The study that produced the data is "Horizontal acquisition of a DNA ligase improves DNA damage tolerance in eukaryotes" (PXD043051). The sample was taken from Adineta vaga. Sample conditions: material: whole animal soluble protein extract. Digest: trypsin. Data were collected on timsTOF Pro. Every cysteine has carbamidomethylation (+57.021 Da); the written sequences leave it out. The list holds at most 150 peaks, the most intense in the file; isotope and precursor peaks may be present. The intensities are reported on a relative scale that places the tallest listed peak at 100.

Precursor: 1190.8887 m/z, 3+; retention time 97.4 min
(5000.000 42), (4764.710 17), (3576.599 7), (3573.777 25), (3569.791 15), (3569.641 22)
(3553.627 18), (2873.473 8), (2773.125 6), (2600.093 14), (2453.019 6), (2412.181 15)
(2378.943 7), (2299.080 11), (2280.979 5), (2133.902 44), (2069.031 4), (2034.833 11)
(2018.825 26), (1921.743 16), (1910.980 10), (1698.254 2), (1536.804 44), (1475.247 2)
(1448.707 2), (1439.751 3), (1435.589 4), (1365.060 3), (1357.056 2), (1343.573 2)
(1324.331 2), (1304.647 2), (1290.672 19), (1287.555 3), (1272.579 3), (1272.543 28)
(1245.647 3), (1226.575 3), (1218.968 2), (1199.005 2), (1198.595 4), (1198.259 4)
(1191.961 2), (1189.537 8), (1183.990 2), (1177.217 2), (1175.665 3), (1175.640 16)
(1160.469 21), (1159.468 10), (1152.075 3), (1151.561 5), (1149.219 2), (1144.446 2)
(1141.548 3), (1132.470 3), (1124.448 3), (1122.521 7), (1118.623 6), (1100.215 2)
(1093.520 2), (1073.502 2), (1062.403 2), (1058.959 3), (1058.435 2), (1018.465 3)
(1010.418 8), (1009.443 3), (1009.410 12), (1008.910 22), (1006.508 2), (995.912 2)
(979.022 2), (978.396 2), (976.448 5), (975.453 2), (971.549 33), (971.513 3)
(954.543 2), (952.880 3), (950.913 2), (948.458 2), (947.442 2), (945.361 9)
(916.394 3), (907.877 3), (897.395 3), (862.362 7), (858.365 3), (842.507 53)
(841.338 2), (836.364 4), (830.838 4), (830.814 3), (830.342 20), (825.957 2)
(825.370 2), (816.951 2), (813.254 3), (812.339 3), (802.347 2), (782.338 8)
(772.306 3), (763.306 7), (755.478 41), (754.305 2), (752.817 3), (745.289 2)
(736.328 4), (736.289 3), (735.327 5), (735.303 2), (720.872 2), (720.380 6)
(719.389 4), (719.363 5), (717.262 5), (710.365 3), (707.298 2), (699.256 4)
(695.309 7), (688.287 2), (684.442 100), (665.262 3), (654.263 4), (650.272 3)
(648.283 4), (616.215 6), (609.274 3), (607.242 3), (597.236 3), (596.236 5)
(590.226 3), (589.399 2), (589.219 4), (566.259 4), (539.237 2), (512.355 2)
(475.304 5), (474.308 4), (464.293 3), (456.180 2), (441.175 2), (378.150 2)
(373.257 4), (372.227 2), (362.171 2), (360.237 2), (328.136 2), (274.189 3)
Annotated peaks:
* 684.442 = y6
* 842.507 = y8
* 2133.902 = b18
* 1536.804 = y14
* 755.478 = y7
* 971.549 = y9
* 1272.543 = b10
* 830.342 = b6
* 1290.672 = y12
* 1921.743 = b16
* 1175.640 = y11
* 2412.181 = y22
* 2600.093 = b22
* 2034.833 = b17
* 2299.080 = y21
* 1159.468 = b9
* 1910.980 = y17
* 945.361 = b7
* 616.215 = b4
* 1118.623 = y10
* 2453.019 = b21
* 2280.979 = b19
* 717.262 = b5
* 719.363 = y13²⁺
* 699.256 = b5-H2O
* 373.257 = y3
* 474.308 = y4
* 2069.031 = y19
* 274.189 = y2
* 812.339 = b6-H2O
* 1141.548 = y21-NH3²⁺
* 710.365 = y13-H2O²⁺
* 1304.647 = y24-H2O²⁺
* 802.347 = a6
* 456.180 = b3
* 362.171 = internal VFD
* 816.951 = y15-NH3²⁺
* 954.543 = y9-NH3
* 1006.508 = y18²⁺
Ranked matches:
* YYECTIDDVLDDGTCTIVFDGFESAPLTVVR: 99%
Error: +6.3 ppm
Bonds covered: 23 of 30
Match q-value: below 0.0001
Stretches of unproven order: Y1-E3, D8-V9, C15-T16, P26-L27, V30-R31